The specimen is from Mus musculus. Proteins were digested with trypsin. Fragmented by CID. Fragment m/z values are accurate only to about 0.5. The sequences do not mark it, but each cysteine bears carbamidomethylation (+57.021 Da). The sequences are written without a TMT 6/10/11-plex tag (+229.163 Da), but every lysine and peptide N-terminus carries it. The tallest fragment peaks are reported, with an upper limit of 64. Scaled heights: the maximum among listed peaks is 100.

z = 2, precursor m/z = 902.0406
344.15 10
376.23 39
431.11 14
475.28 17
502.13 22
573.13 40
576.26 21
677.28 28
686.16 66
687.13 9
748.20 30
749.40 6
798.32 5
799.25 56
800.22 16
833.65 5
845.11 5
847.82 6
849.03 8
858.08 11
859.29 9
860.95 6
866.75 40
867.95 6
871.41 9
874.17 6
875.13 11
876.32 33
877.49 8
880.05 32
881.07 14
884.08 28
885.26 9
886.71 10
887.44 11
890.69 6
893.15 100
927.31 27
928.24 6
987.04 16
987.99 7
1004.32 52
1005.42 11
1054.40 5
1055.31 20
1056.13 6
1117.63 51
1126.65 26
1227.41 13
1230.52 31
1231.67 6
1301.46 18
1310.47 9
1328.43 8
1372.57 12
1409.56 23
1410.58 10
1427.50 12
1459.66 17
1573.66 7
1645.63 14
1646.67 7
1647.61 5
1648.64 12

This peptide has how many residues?
The peptide is 13 residues long.

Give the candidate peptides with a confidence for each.
* NSAALIQQATTVK: 99%

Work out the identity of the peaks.
b1 (344.15) | y1 (376.23) | b2 (431.11) | y2 (475.28) | b3 (502.13) | b4 (573.13) | y3 (576.26) | y4 (677.28) | b5 (686.16) | b5 isotope (687.13) | y5 (748.20) | y5 isotope (749.40) | b6 (799.25) | b6 isotope (800.22) | y6 (876.32) | y6 isotope (877.49) | precursor-H2O 2+ (893.15) | b7 (927.31) | b7 isotope (928.24) | y7 (1004.32) | y7 isotope (1005.42) | b8 (1055.31) | b8 isotope (1056.13) | y8 (1117.63) | b9 (1126.65) | b10 (1227.41) | y9 (1230.52) | y9 isotope (1231.67) | y10 (1301.46) | b11-H2O (1310.47) | b11 (1328.43) | y11 (1372.57) | b12-H2O (1409.56) | b12 (1427.50) | y12 (1459.66)

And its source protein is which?
Large ribosomal subunit protein uL6 (Rpl9, P51410), residues 156 to 168 (other genes whose proteins hold it: 1).

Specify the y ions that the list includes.
y1, y2, y3, y4, y5, y6, y7, y8, y9, y10, y11 and y12.

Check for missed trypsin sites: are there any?
The peptide contains none.

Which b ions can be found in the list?
b1, b2, b3, b4, b5, b6, b7, b8, b9, b10, b11 and b12.